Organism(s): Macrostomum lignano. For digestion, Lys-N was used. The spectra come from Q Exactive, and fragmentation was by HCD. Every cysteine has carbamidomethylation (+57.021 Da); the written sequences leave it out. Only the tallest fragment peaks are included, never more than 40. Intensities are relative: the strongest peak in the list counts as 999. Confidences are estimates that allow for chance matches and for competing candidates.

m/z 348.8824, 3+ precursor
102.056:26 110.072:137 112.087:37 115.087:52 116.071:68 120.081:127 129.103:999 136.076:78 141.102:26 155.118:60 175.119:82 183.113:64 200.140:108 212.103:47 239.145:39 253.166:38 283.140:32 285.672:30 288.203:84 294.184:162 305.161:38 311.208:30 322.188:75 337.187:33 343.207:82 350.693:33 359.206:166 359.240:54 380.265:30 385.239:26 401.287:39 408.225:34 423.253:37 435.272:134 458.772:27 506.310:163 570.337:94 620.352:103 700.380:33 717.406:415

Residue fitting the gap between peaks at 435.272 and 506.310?
Delta = 71.038; match: alanine (A) (residue mass 71.037).

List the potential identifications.
KAKPNALRF
Probability: 99%

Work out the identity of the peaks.
322.188 [y2+]; 435.272 [y3+]; 506.310 [y4+]; 620.352 [y5+]; 717.406 [y6+]; 359.206 [y6++]; 423.253 [y7++]; 458.772 [y8++]; 200.140 [b2+]; 305.161 [y2-NH3+]; 700.380 [y6-NH3+]; 350.693 [y6-NH3++]; 183.113 [b2-NH3+]; 311.208 [b3-NH3+]; 343.207 [precursor-NH3+++]; 212.103 [internal PN]; 283.140 [internal PNA]; 112.087 [R-NH3 immonium]; 120.081 [F immonium]

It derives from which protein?
Large ribosomal subunit protein eL14 (A0A1I8HNV9), residues 136 to 144; the same sequence is also encoded elsewhere (other genes: 2).

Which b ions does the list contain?
b2.

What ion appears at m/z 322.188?
m/z 322.188 is assigned as y2+, that is, the last 2 residues (RF), charge 1+.

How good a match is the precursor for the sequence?
The calculated value is m/z 348.8819, and the resulting error is +1.3 ppm.